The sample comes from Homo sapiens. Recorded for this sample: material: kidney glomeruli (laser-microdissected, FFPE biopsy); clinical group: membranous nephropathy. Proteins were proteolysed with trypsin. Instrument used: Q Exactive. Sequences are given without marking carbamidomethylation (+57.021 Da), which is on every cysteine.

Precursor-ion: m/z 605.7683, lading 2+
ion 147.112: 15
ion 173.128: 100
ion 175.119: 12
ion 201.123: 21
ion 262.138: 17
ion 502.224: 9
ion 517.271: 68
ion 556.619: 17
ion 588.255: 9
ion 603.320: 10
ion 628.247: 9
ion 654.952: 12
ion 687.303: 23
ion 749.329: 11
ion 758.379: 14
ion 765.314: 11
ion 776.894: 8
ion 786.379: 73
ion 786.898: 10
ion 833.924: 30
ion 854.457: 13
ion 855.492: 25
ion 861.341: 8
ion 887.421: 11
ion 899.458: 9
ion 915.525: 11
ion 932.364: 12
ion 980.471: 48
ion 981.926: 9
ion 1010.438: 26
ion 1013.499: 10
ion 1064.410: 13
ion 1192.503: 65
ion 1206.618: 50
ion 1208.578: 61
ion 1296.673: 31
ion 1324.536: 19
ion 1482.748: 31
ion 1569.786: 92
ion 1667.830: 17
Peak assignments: no assignments
Candidate peptides: none found